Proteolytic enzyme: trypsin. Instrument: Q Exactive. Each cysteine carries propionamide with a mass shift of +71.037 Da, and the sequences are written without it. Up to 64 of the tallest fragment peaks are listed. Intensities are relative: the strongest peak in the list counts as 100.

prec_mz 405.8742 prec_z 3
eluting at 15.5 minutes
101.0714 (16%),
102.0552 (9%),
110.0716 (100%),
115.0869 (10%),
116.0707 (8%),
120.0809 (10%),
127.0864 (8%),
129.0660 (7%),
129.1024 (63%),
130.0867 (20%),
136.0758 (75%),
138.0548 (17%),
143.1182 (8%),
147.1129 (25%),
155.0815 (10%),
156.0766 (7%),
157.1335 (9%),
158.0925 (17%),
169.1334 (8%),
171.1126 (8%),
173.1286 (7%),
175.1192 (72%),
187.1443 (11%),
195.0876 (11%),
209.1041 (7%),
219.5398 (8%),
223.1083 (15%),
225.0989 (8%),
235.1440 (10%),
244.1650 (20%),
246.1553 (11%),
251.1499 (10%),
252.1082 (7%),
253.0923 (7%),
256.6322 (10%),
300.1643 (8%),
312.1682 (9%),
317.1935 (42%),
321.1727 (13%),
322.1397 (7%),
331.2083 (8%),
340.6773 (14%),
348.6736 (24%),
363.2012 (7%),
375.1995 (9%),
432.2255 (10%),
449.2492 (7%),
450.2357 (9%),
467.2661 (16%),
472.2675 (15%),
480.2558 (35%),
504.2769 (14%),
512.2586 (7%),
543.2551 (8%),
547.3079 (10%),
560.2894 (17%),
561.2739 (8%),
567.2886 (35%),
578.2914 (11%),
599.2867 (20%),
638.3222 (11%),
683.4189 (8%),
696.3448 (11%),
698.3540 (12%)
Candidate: KYASQASYAAR (highly likely)
Theoretical neutral mass: 1214.6044 Da | Precursor mass error: -3.0 ppm | Share of listed intensity explained: 37% | Residues whose order the peaks leave open: K1-A3
Labelled peaks: {"immonium Q": 101.0714, "immonium Y": 136.0758, "y1-NH3": 158.0925, "y1": 175.1192, "y2": 246.1553, "y3-NH3": 300.1643, "y3": 317.1935, "internal YAS": 322.1397, "b3": 363.2012, "b4-H2O": 432.2255, "b4": 450.2357, "y4": 480.2558, "b5-H2O": 560.2894, "b5-NH3": 561.2739, "y5": 567.2886, "b5": 578.2914, "y6": 638.3222}